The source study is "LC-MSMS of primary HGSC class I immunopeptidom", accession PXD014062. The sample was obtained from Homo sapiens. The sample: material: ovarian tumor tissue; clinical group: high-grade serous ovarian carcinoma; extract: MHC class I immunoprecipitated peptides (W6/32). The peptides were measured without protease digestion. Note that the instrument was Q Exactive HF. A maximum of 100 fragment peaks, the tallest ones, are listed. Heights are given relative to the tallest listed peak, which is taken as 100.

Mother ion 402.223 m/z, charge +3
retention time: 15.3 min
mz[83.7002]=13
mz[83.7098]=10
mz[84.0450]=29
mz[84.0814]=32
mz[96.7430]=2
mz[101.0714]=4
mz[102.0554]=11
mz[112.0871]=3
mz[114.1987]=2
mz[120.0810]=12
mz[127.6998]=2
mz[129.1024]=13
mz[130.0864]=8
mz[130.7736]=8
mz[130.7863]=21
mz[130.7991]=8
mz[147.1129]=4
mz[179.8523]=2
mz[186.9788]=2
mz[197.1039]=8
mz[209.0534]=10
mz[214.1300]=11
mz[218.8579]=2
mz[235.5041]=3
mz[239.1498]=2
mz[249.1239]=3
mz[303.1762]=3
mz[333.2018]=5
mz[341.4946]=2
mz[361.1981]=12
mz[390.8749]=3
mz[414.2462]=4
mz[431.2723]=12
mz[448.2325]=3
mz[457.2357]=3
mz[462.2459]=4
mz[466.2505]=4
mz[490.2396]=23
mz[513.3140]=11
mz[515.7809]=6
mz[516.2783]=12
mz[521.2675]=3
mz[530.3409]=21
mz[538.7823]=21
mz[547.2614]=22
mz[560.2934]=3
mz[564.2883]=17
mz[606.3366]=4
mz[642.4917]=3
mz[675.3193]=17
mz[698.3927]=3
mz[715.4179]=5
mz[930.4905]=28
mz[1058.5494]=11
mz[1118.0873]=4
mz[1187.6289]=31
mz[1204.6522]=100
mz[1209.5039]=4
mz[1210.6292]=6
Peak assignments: {"147.1129": "y1 +K", "431.2723": "y3 +RQ", "530.3409": "y4 +V", "715.4179": "y6 +GQ", "214.1300": "b2 +GR", "361.1981": "b3 +F", "490.2396": "b4 +E", "547.2614": "b5 +G", "675.3193": "b6 +Q", "930.4905": "b8 +VR", "1058.5494": "b9 +Q", "129.1024": "y1-H2O", "130.0864": "y1-NH3", "414.2462": "y3-NH3", "513.3140": "y4-NH3", "698.3927": "y6-NH3", "197.1039": "b2-NH3", "457.2357": "b8-NH3^2", "521.2675": "b9-NH3^2", "333.2018": "a3", "462.2459": "a4", "1204.6522": "precursor", "84.0450": "imm(E-H2O)", "84.0814": "imm(K-NH3)", "101.0714": "imm(Q)", "102.0554": "imm(E)", "112.0871": "imm(R-NH3)", "120.0810": "imm(F)"}
Proposed peptide: GRFEGQVRQK
Certainty: firm
Modifications: none | Matched intensity: 66% | Cleavages seen: 8 of 9 | Protein: Menin (MEN1, O00255) | Protein positions: 445-454 | Protein's organism: Homo sapiens | Measured neutral mass: 1203.647 Da | Stretches of unproven order: G1-R2